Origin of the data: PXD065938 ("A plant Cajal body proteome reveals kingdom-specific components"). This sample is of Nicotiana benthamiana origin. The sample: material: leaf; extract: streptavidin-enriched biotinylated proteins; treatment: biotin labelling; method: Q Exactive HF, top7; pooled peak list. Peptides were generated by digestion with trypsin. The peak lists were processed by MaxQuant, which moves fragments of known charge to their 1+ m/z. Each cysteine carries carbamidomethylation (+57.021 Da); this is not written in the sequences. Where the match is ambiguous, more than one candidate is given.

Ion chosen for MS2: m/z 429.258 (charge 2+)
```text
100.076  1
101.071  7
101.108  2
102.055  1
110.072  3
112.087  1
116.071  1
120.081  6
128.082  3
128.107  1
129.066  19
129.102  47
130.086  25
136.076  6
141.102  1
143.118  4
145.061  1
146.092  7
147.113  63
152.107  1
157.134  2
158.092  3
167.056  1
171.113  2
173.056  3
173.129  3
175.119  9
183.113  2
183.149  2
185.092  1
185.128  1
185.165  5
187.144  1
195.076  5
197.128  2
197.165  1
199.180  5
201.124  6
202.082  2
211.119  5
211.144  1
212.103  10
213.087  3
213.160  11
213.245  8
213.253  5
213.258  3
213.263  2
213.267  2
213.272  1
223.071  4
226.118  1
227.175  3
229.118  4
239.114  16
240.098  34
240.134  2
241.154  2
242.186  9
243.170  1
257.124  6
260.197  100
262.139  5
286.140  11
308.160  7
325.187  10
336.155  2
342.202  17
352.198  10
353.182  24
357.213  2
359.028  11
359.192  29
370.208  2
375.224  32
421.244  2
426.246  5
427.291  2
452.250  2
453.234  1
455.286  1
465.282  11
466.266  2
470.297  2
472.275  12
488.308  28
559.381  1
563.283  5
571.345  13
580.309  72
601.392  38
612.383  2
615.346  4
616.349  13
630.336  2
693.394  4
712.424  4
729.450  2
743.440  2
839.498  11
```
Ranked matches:
1. QQLLDIK (almost certain, 99%)
Modifications: none; Formula: C38H68N10O12; Share of listed intensity explained: 65%; Observed mass: 856.501 Da; Order not shown by the fragments: none
Peak labels: 147.113 y1, 260.197 y2, 375.224 y3, 488.308 y4, 601.392 y5, 729.450 y6, 257.124 b2, 370.208 b3, 129.102 y1-H2O, 130.086 y1-NH3, 242.186 y2-H2O, 243.170 y2-NH3, 357.213 y3-H2O, 470.297 y4-H2O, 712.424 y6-NH3, 239.114 b2-H2O, 240.098 b2-NH3, 352.198 b3-H2O, 353.182 b3-NH3, 465.282 b4-H2O, 466.266 b4-NH3, 580.309 b5-H2O, 693.394 b6-H2O, 101.071 a1, 199.180 int. LL-CO, 201.124 int. LD-CO, 227.175 int. LL, 229.118 int. LD, 342.202 int. LLD, 455.286 int. LLDI, 101.108 imm(K)